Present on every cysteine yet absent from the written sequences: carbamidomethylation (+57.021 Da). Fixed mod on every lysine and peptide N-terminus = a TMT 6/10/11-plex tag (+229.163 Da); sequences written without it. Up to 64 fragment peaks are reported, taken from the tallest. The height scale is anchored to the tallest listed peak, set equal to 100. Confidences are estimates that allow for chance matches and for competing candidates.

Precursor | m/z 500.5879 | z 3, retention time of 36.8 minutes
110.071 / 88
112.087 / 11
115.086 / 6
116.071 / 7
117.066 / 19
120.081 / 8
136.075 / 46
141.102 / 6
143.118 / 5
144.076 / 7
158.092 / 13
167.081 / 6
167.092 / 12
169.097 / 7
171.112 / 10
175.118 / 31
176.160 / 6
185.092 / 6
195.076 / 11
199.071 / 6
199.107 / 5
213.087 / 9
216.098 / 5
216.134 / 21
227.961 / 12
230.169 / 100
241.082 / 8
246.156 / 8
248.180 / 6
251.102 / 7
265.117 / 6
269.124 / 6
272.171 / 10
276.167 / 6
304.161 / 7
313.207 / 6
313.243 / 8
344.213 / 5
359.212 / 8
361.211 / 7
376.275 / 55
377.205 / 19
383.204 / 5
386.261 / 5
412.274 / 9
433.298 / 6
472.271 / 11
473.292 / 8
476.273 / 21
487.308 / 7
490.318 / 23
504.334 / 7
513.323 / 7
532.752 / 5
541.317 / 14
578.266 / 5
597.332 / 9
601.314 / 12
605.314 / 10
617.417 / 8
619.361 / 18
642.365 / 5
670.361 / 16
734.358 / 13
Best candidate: M(+15.99)VEEM(+15.99)ENK (prob. 0.99)
Monoisotopic mass: 1498.7413 Da
Precursor error: +0.4 ppm
Intensity explained: 36%
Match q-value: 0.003
Organism: Drosophila melanogaster
Observed mass: 1498.742 Da
Annotation: 230.169 (whole tag); 376.275 (y1); 377.205 (b1); 412.274 (b2-64); 473.292 (y2-17); 476.273 (b2); 490.318 (y2); 541.317 (b3-64); 605.314 (b3); 619.361 (y3); 670.361 (b4-64); 734.358 (b4)

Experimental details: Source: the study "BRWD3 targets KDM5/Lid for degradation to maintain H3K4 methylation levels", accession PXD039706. Sample organism: Drosophila melanogaster. Sample conditions: material: embryos; time: 18-24 h after egg laying; extract: anti-HA immunoprecipitation; mixed conditions: BRWD3-HA IP and Oregon-R control IP, 3 replicates each. Enzyme used for proteolysis: trypsin. MS/MS on Orbitrap Fusion, fragmentation by HCD.